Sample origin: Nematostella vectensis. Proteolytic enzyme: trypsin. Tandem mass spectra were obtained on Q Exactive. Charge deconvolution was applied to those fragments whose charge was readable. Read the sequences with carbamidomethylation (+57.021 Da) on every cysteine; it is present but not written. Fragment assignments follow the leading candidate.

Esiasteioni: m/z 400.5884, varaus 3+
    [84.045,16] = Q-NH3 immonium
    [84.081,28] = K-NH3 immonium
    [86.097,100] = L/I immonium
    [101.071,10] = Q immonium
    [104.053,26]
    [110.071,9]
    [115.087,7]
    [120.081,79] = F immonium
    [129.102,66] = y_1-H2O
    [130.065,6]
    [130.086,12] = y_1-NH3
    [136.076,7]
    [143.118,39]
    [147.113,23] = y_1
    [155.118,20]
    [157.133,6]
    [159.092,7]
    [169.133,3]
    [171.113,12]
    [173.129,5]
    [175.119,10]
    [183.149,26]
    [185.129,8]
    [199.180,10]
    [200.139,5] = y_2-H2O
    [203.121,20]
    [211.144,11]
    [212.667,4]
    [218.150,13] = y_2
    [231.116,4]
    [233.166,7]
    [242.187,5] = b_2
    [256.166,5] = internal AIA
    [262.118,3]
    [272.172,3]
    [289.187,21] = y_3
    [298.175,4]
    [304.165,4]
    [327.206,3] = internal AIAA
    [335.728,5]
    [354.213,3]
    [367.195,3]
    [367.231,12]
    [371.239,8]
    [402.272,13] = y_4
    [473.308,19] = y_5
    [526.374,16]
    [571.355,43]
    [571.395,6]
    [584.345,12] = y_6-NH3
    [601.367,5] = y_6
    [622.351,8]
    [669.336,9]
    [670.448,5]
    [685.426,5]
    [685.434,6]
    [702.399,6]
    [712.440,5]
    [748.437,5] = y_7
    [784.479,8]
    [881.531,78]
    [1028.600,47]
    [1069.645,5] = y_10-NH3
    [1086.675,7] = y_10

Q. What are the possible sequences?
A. {"IKPIFQAIAAK": 0.99}

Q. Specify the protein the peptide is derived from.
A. 6-phosphogluconate dehydrogenase, decarboxylating (NEMVEDRAFT_v1g230495, A7SLT6), residues 155 to 165; number of other genes with the same peptide: 1.

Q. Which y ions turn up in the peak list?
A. y1, y2, y3, y4, y5, y6, y7 and y10.

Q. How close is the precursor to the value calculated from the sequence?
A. Since the calculated m/z is 400.5885, the error works out to -0.3 ppm.